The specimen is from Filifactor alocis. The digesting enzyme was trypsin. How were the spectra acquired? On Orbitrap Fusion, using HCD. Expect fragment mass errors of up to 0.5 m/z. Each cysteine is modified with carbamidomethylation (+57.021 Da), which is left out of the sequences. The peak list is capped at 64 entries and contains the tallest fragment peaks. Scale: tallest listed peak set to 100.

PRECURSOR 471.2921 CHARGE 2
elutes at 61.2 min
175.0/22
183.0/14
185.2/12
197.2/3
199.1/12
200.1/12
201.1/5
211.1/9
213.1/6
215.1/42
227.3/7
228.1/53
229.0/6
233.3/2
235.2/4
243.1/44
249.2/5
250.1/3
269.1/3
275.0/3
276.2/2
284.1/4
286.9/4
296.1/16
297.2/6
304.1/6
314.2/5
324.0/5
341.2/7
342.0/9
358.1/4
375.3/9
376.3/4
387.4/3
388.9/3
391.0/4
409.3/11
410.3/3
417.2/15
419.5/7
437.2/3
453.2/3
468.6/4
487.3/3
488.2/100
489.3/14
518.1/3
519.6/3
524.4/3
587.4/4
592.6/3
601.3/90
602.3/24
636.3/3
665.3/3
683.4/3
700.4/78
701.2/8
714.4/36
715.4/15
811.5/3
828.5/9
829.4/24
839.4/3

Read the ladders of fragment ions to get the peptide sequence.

Precursor m/z 471.2921, charge 2+, neutral mass 940.570 Da.

We read the y series from the C-terminus, starting from water plus a proton (19.018):
y1 175.0: +156.0 = R
y2 304.1: +129.1 = E
y3 375.3: +71.2 = A
y4 488.2: +112.9 = L/I
y5 601.3: +113.1 = L/I
y6 714.4: +113.1 = L/I
y7 828.5: +114.1 = N
The whole peptide (MH+) lies 113.1 above the last y ion, matching L/I

b ladder (N-terminus first), start = proton (1.007):
b2 228.1: +227.1 = a gap that could be A + R, or K/Q + V, or L/I + N
b3 341.2: +113.1 = L/I

The match is LNIILAER (calculated mass 940.571 Da). Caveat: nothing in these steps tells L from I.

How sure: 0.99
Identified fragments: y(1) (175.0), a(2) (200.1), b(2)-NH3 (211.1), b(2) (228.1), y(2) (304.1), b(3) (341.2), y(3)-NH3 (358.1), y(3) (375.3), b(4)-NH3 (437.2), y(4) (488.2), y(4) 13C (489.3), y(5) (601.3), y(5) 13C (602.3), y(6) (714.4), y(6) 13C (715.4), y(7)-NH3 (811.5), y(7) (828.5)